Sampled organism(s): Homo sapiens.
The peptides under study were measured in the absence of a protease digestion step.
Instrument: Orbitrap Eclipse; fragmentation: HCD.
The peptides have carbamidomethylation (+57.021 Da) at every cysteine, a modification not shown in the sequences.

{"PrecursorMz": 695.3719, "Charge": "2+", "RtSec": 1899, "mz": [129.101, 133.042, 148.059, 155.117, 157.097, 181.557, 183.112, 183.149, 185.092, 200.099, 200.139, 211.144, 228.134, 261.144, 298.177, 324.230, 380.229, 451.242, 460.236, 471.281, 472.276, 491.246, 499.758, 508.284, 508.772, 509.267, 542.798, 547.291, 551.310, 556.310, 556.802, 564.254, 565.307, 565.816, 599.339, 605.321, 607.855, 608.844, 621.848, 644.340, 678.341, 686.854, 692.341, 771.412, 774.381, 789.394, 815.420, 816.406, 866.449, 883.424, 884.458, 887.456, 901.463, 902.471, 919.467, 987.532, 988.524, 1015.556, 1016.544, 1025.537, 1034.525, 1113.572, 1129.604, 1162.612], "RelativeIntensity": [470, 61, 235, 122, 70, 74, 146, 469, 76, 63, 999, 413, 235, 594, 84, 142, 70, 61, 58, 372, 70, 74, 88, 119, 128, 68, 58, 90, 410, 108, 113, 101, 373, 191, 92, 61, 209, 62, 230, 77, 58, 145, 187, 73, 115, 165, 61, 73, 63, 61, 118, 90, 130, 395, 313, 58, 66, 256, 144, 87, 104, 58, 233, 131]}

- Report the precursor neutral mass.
  Applying (m/z − 1.00728) × 2 yields 1388.729 Da.

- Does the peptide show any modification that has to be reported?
  No, none.

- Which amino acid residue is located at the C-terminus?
  The residue is glutamate (E).

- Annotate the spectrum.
  y1 +E	148.059
y2 +L	261.144
y4 +PL	471.281
y9	1034.525
y10 +K	1162.612
b2 +NL	228.134
b8	919.467
b8^2	460.236
b10 +PL	1129.604
b10^2	565.307
b11^2 +L	621.848
b8-H2O	901.463
b9-H2O^2	499.758
a2	200.139
prec-NH3^2	686.854
int. SP-CO	157.097
int. PL-CO	183.149
int. SP	185.092
int. PL	211.144
int. SPL	298.177
int. PLL	324.230
imm C(cam)	133.042

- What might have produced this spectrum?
  NLKKCSTSPLLE (confidence 99%)

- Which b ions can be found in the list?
  b2, b8, b10 and b11.

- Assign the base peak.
  Peak m/z 200.139 -> a2: the first 2 residues (NL), charge 1+, minus CO.